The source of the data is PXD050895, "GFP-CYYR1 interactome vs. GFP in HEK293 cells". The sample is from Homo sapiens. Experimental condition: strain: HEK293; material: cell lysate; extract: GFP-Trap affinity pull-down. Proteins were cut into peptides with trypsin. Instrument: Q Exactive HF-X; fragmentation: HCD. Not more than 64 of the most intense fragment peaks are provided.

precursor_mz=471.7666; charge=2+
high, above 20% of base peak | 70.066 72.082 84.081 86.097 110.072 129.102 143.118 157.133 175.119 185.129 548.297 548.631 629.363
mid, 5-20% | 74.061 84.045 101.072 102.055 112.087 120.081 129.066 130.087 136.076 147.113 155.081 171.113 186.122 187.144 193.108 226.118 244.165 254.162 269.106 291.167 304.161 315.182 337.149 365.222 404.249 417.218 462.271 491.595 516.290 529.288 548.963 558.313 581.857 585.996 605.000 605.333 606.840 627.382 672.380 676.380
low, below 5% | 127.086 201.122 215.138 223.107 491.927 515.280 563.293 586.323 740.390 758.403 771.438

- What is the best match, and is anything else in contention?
  ALEPQLSGK
Reliability: very strong

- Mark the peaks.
  70.066 -> immonium P | 84.045 -> immonium E-H2O | 84.081 -> immonium K-NH3 | 86.097 -> immonium L/I | 101.072 -> immonium Q | 102.055 -> immonium E | 129.102 -> y1-H2O | 130.087 -> y1-NH3 | 147.113 -> y1 | 157.133 -> a2 | 185.129 -> b2 | 186.122 -> y2-H2O | 291.167 -> y3 | 315.182 -> y6²⁺ | 404.249 -> y4 | 515.280 -> y5-NH3 | 629.363 -> y6 | 740.390 -> y7-H2O | 758.403 -> y7